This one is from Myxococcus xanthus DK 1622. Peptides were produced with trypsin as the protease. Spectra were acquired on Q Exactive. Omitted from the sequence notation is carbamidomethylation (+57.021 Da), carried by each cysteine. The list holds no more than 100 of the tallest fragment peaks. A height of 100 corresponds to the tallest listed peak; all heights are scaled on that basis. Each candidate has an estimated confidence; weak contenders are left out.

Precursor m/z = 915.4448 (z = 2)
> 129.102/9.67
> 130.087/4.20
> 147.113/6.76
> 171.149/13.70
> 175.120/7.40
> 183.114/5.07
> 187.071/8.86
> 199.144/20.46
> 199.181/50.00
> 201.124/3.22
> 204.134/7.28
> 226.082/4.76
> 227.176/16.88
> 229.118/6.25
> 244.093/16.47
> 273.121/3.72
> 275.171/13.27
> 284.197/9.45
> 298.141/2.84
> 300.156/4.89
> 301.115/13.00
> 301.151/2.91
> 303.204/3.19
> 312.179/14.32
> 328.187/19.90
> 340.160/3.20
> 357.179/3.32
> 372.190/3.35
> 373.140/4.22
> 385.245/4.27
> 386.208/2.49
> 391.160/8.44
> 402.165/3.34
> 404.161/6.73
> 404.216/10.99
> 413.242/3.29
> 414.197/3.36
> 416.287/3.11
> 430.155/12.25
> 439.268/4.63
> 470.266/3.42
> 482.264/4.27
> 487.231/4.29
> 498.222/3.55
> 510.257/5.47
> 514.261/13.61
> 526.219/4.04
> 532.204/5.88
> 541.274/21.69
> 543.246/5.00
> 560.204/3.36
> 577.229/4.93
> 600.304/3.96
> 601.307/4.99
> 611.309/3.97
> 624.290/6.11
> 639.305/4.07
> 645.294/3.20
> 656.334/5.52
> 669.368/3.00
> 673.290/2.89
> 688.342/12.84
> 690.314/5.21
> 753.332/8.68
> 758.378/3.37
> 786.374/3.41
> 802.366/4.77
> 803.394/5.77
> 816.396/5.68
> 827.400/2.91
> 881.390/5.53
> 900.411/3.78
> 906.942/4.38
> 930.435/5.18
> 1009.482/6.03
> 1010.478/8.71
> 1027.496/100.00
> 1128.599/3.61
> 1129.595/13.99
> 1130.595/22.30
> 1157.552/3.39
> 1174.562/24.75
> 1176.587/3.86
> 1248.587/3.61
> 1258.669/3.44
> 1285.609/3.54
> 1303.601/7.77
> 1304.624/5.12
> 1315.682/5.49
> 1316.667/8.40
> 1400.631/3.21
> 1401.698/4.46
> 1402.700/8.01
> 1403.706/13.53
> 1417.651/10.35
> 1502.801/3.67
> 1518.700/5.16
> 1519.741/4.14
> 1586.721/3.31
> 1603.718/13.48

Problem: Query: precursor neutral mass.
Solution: Taking the proton mass 1.00728 off the m/z and then multiplying by 2 gives 1828.875 Da.

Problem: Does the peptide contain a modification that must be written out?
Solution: No, there is none to report.

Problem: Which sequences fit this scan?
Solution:
- LIGENEFPNQFHEGAK (prob. 99%)

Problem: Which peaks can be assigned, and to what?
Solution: 129.102 y1-H2O, 130.087 y1-NH3, 147.113 y1, 187.071 internal-GE, 199.181 a2, 201.124 y2-NH3, 226.082 internal-EN-H2O, 227.176 b2, 244.093 internal-EN, 275.171 y3, 284.197 b3, 300.156 internal-IGE, 301.115 internal-GEN, 340.160 internal-PNQ, 385.245 a4, 386.208 y4-H2O, 391.160 internal-NEF, 404.216 y4, 413.242 b4, 414.197 internal-IGEN, 430.155 internal-GENE, 487.231 internal-FPNQ, 510.257 b5-NH3, 514.261 y9 2+, 541.274 y5, 624.290 internal-PNQFH, 639.305 b6-NH3, 656.334 b6, 688.342 y6, 753.332 internal-PNQFHE, 786.374 b7-NH3, 802.366 y14 2+, 803.394 b7, 816.396 y7, 906.942 precursor-NH3 2+, 930.435 y8, 1009.482 y9-H2O, 1010.478 y9-NH3, 1027.496 y9, 1157.552 y10-NH3, 1174.562 y10, 1285.609 y11-H2O, 1303.601 y11, 1400.631 y12-NH3, 1417.651 y12, 1603.718 y14

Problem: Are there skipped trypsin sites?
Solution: Zero missed sites.